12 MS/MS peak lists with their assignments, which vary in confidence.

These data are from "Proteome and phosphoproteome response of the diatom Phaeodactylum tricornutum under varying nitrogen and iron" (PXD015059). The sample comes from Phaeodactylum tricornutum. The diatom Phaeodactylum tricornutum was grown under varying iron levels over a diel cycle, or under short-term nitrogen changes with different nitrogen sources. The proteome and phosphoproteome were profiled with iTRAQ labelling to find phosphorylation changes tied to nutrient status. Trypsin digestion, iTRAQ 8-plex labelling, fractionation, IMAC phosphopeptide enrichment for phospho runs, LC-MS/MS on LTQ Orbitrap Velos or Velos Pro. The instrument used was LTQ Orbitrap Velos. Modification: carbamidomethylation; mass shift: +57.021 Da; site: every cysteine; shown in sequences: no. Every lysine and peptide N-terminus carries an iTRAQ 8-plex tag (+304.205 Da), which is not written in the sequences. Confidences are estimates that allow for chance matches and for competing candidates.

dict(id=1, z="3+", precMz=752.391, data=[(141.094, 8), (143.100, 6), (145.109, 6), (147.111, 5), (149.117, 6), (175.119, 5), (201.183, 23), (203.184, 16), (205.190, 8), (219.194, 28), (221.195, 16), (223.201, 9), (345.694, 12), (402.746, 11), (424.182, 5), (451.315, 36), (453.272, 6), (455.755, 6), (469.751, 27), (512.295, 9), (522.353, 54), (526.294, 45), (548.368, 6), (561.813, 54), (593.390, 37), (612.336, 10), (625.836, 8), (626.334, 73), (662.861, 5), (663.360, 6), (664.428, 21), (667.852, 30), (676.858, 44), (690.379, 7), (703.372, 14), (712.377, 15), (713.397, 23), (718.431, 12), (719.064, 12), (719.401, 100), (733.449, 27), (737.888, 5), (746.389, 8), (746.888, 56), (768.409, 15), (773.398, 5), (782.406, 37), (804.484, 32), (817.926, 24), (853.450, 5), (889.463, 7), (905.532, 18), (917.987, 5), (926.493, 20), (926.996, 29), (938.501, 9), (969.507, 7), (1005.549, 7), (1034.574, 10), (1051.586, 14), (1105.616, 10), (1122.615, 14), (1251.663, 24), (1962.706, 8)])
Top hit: NRDTFLAETAS(+79.97)AAAK at M+1 (99%)
Peaks accounted for: 345.694 b3 2+; 402.746 y6-H3PO4 2+; 451.315 y1; 453.272 y7-H3PO4 2+; 469.751 b5 2+; 522.353 y2; 526.294 b6 2+; 561.813 b7 2+; 593.390 y3; 626.334 b8 2+; 664.428 y4; 667.852 b9-H2O 2+; 676.858 b9 2+; 690.379 b3; 703.372 b10-H2O 2+; 712.377 b10 2+; 719.401 p-H3PO4 3+; 733.449 y5-H3PO4; 746.389 p-NH3 3+; 746.888 b11-H3PO4 2+; 782.406 b12-H3PO4 2+; 804.484 y6-H3PO4; 817.926 b13-H3PO4 2+; 853.450 b14-H3PO4 2+; 905.532 y7-H3PO4; 938.501 b5; 1051.586 b6; 1122.615 b7; 1251.663 b8

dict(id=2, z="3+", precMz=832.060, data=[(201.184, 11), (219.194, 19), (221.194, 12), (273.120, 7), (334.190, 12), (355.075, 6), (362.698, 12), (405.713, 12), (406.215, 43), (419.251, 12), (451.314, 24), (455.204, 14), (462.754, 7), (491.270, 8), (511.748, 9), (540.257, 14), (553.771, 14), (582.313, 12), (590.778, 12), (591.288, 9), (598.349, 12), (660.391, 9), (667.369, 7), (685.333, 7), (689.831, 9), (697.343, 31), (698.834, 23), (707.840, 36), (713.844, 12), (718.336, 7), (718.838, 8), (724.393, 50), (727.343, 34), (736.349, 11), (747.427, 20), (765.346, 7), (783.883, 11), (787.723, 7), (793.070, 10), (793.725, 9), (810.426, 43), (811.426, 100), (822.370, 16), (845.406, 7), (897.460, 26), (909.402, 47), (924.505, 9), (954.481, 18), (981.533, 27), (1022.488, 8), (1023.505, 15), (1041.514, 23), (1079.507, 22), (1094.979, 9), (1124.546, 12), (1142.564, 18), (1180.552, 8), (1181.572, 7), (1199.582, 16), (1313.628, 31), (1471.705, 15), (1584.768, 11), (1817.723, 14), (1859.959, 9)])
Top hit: NYDLSGSTGNTGLSGS(+79.97)M(+15.99)K at M+1 (99%)
Peaks accounted for: 273.120 internal TGN; 334.190 y3-H3PO4 2+; 362.698 y4-H3PO4 2+; 406.215 y5-H3PO4 2+; 419.251 b1; 451.314 y1; 455.204 y5 2+; 462.754 y6-H3PO4 2+; 491.270 y7-H3PO4 2+; 511.748 y6 2+; 540.257 y7 2+; 582.313 b2; 590.778 y8 2+; 591.288 y8 2+ isotope; 598.349 y2; 667.369 y3-H3PO4; 697.343 b3; 724.393 y4-H3PO4; 765.346 y3; 810.426 b4; 811.426 y5-H3PO4; 822.370 y4; 845.406 y5-CH4SO; 897.460 b5; 909.402 y5; 924.505 y6-H3PO4; 954.481 b6; 981.533 y7-H3PO4; 1022.488 y6; 1023.505 b7-H2O; 1041.514 b7; 1079.507 y7; 1124.546 b8-H2O; 1142.564 b8; 1180.552 y8; 1181.572 b9-H2O; 1199.582 b9; 1313.628 b10; 1471.705 b12; 1584.768 b13

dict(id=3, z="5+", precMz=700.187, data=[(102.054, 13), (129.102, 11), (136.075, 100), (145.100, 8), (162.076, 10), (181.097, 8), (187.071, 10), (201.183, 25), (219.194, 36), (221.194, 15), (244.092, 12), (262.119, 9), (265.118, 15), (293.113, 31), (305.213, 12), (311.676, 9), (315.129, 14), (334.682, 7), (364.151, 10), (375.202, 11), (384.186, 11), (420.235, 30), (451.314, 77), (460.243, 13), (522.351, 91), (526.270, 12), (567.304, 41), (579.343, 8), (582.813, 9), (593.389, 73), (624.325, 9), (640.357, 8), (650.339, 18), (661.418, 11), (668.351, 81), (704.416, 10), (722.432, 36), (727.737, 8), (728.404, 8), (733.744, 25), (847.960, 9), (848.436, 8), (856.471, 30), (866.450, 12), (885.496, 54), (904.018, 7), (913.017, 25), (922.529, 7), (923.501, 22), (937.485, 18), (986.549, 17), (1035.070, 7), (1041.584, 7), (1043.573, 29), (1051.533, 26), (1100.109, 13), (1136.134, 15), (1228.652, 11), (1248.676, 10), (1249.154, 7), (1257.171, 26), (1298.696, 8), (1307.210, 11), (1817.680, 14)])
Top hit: DFTPTANIDKLFNIAGEGVYEAAK (99%)
Peaks accounted for: 102.054 Imm-E; 136.075 Imm-Y; 187.071 internal GE; 244.092 internal GEG; 262.119 internal FN; 265.118 internal YE-CO; 293.113 internal YE; 305.213 cleaved tag; 315.129 internal AGEG; 364.151 internal YEA; 375.202 internal LFN; 384.186 internal PTAN; 420.235 b1; 451.314 y1; 522.351 y2; 567.304 b2; 593.389 y3; 640.357 a3; 650.339 b3-H2O; 661.418 internal IDK; 668.351 b3; 704.416 y4-H2O; 722.432 y4; 847.960 b10-NH3 2+; 848.436 b5-H2O; 856.471 b10 2+; 866.450 b5; 885.496 y5; 904.018 b11-H2O 2+; 913.017 b11 2+; 937.485 b6; 986.549 b12 2+; 1035.070 b13-NH3 2+; 1041.584 y7; 1043.573 b13 2+; 1051.533 b7; 1100.109 b14 2+; 1228.652 b17 2+; 1257.171 b18 2+; 1298.696 y10; 1307.210 y19-H2O 2+

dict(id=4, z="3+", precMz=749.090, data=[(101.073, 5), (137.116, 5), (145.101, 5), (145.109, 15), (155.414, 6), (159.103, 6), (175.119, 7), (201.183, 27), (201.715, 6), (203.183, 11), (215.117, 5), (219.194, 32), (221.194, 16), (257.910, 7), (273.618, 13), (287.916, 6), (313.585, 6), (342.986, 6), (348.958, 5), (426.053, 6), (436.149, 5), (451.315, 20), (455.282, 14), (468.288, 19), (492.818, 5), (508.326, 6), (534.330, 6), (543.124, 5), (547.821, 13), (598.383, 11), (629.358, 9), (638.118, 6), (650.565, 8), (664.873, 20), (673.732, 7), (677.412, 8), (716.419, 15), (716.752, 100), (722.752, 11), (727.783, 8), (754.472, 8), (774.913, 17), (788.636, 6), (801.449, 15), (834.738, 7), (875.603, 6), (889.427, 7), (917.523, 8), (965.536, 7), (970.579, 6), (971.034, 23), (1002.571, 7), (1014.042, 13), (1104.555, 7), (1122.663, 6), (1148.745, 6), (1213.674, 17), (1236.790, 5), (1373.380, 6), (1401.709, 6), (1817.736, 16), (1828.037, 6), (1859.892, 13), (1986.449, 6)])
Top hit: GKDGQYAYGVFK (99%)
Peaks accounted for: 101.073 Imm-Q; 451.315 y1; 455.282 b3 2+; 547.821 b5 2+; 598.383 y2; 629.358 b6 2+; 664.873 b7 2+; 754.472 y4; 774.913 b9 2+

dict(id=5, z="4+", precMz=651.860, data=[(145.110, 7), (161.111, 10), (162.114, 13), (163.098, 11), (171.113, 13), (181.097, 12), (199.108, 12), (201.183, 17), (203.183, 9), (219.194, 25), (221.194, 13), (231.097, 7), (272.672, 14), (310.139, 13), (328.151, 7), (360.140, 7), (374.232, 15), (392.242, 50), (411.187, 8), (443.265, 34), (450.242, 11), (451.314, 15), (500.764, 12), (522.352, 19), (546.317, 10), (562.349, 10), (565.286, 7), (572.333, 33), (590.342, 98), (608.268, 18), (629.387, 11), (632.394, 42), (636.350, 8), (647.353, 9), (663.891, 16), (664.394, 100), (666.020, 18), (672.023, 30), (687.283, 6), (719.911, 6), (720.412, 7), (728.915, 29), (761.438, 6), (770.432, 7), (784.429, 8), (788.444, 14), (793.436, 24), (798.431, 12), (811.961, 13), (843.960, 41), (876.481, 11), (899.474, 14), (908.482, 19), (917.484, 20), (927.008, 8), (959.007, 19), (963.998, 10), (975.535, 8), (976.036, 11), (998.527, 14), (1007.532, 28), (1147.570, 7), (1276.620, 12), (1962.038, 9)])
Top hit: SPTPTETEEPKM(+15.99)EAK at M+1 (98%)
Peaks accounted for: 171.113 internal PT-CO; 181.097 internal PT-H2O; 199.108 internal PT; 231.097 internal TE; 310.139 internal PTE-H2O; 328.151 internal PTE; 360.140 internal ETE; 392.242 b1; 443.265 y6 3+; 451.314 y1; 522.352 y2; 562.349 a3; 572.333 b3-H2O; 590.342 b3; 632.394 y6-CH4SO 2+; 664.394 y6 2+; 672.023 y12 3+; 687.283 internal PTETEE; 719.911 y7-H2O 2+; 720.412 y7-H2O 2+ isotope; 728.915 y7 2+; 761.438 y8-CH4SO 2+; 770.432 b5-H2O; 784.429 y8-H2O 2+; 788.444 b5; 793.436 y8 2+; 798.431 y4; 811.961 y9-CH4SO 2+; 843.960 y9 2+; 876.481 y10-CH4SO 2+; 899.474 b6-H2O; 908.482 y10 2+; 917.484 b6; 927.008 y11-CH4SO 2+; 959.007 y11 2+; 975.535 y12-CH4SO 2+; 976.036 y12-CH4SO 2+ isotope; 998.527 y12-H2O 2+; 1007.532 y12 2+; 1147.570 b8; 1276.620 b9

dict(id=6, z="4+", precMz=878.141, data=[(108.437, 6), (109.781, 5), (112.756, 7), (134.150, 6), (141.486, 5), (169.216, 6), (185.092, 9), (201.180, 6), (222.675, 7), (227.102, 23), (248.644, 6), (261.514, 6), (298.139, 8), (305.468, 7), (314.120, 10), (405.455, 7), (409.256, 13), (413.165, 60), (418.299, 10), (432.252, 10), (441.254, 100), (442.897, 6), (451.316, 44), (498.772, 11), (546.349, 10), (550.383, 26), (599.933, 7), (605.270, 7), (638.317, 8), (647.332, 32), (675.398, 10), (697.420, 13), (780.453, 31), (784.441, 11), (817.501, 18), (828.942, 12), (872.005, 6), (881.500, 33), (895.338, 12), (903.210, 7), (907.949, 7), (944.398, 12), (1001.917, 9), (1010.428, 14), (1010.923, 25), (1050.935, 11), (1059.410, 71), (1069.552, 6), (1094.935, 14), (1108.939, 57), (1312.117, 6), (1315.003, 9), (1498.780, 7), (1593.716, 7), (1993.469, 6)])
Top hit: IQEY(+79.97)DDEDGHSDVDDVPEADPSM(+15.99)VK (85%); alternatively IQEYDDEDGHS(+79.97)DVDDVPEADPSM(+15.99)VK (10%)
The peaks do not settle the modification site.
Peaks accounted for (top candidate): 185.092 internal PS; 227.102 internal PE; 298.139 internal PEA; 409.256 y5-CH4SO 2+; 413.165 internal PEAD; 418.299 b1; 432.252 y5-H2O 2+; 441.254 y5 2+; 451.316 y1; 498.772 y6 2+; 546.349 b2; 550.383 y2; 638.317 y9-H2O 2+; 647.332 y9 2+; 675.398 b3; 697.420 y3; 784.441 y4; 817.501 y5-CH4SO; 881.500 y5; 944.398 b13 2+; 1001.917 b14 2+; 1059.410 b15 2+; 1108.939 b16 2+; 1315.003 b20 2+

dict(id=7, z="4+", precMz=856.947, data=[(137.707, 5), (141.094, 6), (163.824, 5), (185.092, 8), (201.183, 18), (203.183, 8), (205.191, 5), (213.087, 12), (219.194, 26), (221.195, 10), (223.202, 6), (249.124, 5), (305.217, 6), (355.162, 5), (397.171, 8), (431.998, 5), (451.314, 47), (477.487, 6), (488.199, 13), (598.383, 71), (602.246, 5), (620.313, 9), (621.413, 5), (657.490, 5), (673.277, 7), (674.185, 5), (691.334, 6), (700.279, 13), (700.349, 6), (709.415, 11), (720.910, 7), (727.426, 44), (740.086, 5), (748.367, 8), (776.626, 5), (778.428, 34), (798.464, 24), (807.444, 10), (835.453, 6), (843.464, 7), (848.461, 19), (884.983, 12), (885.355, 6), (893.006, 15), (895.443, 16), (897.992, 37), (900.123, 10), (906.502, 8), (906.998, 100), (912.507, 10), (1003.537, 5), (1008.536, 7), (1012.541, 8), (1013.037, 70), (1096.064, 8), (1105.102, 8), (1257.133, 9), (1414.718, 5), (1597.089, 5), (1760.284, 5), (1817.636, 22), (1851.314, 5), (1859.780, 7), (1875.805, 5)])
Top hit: AEDQFLKDGTVPDPSSTDNAEFK at M+1 (99%)
Peaks accounted for: 185.092 internal PS; 213.087 internal PD; 305.217 cleaved tag; 397.171 internal PDPS; 451.314 y1; 488.199 internal PSSTD; 598.383 y2; 602.246 internal PSSTDN; 620.313 b3; 700.349 y10 2+; 709.415 y3-H2O; 720.910 b7 2+; 727.426 y3; 748.367 b4; 778.428 b8 2+; 798.464 y4; 848.461 b10-H2O 2+; 895.443 b5; 897.992 b11-H2O 2+; 906.998 b11 2+; 912.507 y5; 1008.536 b6; 1013.037 b13 2+; 1096.064 b15-H2O 2+

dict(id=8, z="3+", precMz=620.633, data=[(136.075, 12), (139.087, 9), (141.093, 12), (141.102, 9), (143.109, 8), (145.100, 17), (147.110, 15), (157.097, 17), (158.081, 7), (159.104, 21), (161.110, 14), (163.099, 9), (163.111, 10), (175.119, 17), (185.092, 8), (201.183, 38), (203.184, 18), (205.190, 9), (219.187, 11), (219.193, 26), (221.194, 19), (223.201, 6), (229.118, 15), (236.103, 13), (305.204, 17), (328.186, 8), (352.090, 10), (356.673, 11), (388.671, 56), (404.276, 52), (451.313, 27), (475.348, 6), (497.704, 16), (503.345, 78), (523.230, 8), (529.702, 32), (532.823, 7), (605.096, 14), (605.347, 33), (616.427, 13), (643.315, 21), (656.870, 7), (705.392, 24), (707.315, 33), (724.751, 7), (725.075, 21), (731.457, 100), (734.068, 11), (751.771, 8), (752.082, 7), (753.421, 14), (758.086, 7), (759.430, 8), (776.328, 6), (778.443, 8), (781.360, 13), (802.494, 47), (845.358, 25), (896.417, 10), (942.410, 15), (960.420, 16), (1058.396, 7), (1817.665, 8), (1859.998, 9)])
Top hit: VVIDAPSS(+79.97)PSNSM(+15.99)R (95%)
Peaks accounted for: 157.097 internal PS-CO; 175.119 y1; 185.092 internal PS; 229.118 internal ID; 328.186 internal VID; 352.090 internal PSS(+79.97); 388.671 y7-H3PO4 2+; 404.276 b1; 475.348 a2; 497.704 y9-CH4SO 2+; 503.345 b2; 523.230 y4; 529.702 y9 2+; 616.427 b3; 643.315 y6-CH4SO; 707.315 y6; 731.457 b4; 776.328 y7-H3PO4; 802.494 b5; 960.420 y9-H3PO4; 1058.396 y9

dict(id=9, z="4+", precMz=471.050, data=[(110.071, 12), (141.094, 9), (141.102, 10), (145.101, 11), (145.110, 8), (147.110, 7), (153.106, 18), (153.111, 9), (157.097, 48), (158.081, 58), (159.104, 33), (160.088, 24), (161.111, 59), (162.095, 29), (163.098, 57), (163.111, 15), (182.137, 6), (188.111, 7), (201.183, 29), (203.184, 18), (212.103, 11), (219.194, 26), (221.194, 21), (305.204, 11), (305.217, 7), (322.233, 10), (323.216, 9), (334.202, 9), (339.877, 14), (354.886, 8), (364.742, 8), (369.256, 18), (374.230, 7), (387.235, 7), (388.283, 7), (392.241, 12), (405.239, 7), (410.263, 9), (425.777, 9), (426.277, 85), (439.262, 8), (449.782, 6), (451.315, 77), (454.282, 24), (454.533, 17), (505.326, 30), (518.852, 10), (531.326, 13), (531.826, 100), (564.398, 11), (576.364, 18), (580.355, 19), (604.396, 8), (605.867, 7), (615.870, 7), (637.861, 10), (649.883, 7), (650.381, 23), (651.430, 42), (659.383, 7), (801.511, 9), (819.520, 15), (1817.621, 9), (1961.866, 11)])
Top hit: KNPNPASIK (99%)
Peaks accounted for: 369.256 b1 2+; 410.263 y5 2+; 426.277 b2 2+; 451.315 y1; 531.826 b4 2+; 564.398 y2; 580.355 b5 2+; 615.870 b6 2+; 650.381 b7-H2O 2+; 651.430 y3; 659.383 b7 2+; 801.511 y5-H2O; 819.520 y5

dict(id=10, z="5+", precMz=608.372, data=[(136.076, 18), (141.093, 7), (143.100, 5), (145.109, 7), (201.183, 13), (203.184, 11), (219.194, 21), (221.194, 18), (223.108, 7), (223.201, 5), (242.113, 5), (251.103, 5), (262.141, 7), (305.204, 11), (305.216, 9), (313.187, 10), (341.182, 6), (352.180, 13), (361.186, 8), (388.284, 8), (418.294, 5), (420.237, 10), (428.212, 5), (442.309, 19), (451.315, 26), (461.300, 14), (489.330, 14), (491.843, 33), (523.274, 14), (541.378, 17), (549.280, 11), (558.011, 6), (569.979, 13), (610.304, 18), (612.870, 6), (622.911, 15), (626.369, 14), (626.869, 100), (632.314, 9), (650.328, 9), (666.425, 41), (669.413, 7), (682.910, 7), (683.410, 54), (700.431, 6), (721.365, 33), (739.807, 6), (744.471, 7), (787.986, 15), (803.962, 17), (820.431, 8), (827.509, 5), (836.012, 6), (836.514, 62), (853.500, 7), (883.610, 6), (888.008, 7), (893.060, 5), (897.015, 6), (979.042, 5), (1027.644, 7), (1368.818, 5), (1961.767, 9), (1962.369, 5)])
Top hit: DETAVKLPSGVSYVVKK at M+1 (99%)
Peaks accounted for: 136.076 Imm-Y; 223.108 internal SY-CO; 242.113 internal PSG; 251.103 internal SY; 305.216 cleaved tag; 341.182 internal PSGV; 420.237 b1; 428.212 internal PSGVS; 442.309 y2 2+; 451.315 y1; 491.843 y3 2+; 541.378 y4 2+; 549.280 b2; 558.011 y10 3+; 622.911 y5 2+; 626.869 b6 2+; 632.314 b3-H2O; 650.328 b3; 666.425 y6 2+; 683.410 b7 2+; 721.365 b4; 739.807 y12 3+; 744.471 y8 2+; 787.986 y9 2+; 803.962 b10 2+; 820.431 b5; 827.509 y10-H2O 2+; 836.514 y10 2+; 853.500 b11 2+; 883.610 y2; 888.008 b12-H2O 2+; 893.060 y11 2+; 897.015 b12 2+

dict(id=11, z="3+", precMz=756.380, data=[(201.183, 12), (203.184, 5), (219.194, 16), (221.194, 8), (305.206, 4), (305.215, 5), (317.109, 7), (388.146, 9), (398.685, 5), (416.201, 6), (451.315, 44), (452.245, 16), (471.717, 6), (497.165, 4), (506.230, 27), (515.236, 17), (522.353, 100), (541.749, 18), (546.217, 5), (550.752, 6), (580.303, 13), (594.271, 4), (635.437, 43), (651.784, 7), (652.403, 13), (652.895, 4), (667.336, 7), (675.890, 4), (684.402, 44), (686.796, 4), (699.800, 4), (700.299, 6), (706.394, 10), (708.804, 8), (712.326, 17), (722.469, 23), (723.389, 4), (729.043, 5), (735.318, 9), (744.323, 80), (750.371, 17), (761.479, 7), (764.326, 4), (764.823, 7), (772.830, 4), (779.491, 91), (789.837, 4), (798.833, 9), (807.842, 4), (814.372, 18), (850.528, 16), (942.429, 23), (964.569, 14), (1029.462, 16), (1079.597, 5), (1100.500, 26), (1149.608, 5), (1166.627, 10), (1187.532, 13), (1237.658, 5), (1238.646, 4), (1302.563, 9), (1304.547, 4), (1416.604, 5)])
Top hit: M(+15.99)QSM(+15.99)QSASDNAGSLAK at M+1 (99%)
Peaks accounted for: 305.215 cleaved tag; 317.109 internal SDN; 388.146 internal ASDN; 451.315 y1; 452.245 b1; 522.353 y2; 580.303 b2; 635.437 y3; 667.336 b3; 722.469 y4; 750.371 p-NH3 3+; 761.479 y5-H2O; 779.491 y5; 814.372 b4; 850.528 y6; 942.429 b5; 964.569 y7; 1029.462 b6; 1079.597 y8; 1100.500 b7; 1149.608 y9-NH3; 1166.627 y9; 1187.532 b8; 1237.658 y10; 1238.646 y10 isotope; 1302.563 b9; 1416.604 b10

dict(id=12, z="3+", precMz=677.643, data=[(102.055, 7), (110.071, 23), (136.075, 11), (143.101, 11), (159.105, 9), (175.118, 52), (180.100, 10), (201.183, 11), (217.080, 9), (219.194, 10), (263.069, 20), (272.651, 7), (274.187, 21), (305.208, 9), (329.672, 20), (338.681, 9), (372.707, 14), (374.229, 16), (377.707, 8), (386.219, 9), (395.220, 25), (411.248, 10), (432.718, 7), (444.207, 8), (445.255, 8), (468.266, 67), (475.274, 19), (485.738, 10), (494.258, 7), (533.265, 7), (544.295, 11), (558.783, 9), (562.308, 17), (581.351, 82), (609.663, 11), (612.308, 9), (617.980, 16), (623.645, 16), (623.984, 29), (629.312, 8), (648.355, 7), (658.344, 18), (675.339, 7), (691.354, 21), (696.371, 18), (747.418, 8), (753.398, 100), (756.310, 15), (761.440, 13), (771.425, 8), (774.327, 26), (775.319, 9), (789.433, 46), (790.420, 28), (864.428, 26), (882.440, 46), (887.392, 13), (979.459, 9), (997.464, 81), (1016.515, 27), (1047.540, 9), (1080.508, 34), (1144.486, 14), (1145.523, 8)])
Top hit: no peptide assigned